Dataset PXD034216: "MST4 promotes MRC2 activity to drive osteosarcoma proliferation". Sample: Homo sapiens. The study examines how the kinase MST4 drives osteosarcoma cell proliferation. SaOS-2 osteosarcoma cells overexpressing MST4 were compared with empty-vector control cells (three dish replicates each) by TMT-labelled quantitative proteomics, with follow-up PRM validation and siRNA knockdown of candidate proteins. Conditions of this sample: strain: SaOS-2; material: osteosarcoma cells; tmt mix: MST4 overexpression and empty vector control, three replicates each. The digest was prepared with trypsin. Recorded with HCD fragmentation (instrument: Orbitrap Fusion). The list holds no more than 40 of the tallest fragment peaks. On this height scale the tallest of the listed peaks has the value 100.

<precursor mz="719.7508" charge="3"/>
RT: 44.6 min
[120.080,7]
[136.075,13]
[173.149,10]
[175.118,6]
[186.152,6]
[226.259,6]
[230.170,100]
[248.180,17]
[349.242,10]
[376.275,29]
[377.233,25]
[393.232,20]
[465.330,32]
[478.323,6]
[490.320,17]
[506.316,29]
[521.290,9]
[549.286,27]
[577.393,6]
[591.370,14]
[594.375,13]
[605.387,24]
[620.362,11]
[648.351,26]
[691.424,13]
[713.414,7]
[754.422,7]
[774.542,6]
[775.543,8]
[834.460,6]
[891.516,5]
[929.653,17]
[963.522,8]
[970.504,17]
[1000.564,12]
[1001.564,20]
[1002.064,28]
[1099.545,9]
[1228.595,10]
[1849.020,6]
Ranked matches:
1. [+229.1629]-FITYTDEEPVK[+229.1629]K[+229.1629] | confident
Formula: C92[13C]12H164N17[15N]3O28
Calculated mass: 2156.2338 Da
Intensity explained: 51%
Cleavages seen: 8 of 11
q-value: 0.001
Species: Homo sapiens
Order not shown by the fragments: T5-D6, P9-K11
Peak identities:
[120.080,7] = imm(F)
[136.075,13] = imm(Y)
[173.149,10] = ?
[175.118,6] = ?
[186.152,6] = ?
[226.259,6] = ?
[230.170,100] = whole tag
[248.180,17] = ?
[349.242,10] = a1
[376.275,29] = y1
[377.233,25] = b1
[393.232,20] = ?
[465.330,32] = y4²⁺
[478.323,6] = ?
[490.320,17] = b2
[506.316,29] = ?
[521.290,9] = ?
[549.286,27] = ?
[577.393,6] = ?
[591.370,14] = b3
[594.375,13] = y6²⁺
[605.387,24] = ?
[620.362,11] = ?
[648.351,26] = ?
[691.424,13] = ?
[713.414,7] = ?
[754.422,7] = b4
[774.542,6] = ?
[775.543,8] = ?
[834.460,6] = y10²⁺
[891.516,5] = ?
[929.653,17] = y4
[963.522,8] = ?
[970.504,17] = b6
[1000.564,12] = ?
[1001.564,20] = ?
[1002.064,28] = ?
[1099.545,9] = b7
[1228.595,10] = b8
[1849.020,6] = ?